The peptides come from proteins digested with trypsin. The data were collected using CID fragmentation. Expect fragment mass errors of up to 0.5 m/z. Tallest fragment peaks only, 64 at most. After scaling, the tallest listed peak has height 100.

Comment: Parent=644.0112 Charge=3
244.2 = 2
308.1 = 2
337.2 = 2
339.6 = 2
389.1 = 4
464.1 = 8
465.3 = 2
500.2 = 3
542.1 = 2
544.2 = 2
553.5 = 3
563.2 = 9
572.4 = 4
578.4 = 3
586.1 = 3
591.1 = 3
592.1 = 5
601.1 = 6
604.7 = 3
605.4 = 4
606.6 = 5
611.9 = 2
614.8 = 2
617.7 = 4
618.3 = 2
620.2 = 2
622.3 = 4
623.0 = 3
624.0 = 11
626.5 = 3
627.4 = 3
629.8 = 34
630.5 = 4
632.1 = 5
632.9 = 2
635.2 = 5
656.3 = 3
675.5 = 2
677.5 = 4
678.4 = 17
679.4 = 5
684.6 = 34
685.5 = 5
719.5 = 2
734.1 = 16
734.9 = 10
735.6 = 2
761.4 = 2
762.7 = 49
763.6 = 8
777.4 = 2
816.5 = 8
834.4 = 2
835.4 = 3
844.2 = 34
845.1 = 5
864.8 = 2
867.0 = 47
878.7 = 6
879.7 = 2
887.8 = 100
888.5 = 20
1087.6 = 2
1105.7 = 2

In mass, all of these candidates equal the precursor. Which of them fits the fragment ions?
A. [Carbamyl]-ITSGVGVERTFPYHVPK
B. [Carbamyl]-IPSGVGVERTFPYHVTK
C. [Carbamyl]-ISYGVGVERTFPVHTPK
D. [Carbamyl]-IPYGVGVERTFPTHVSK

Best fit: C

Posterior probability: 0.85
Annotation:
y16++ 887.8
y14++ 762.7
y15++ or b15++ 844.2
y12++ 684.6
y6 678.4
y13++ 734.1
b4 or y8++ 464.1
y6 13C 679.4
y10++ 606.6
b3-H2O 389.1
b10++ 553.5
b10 1105.7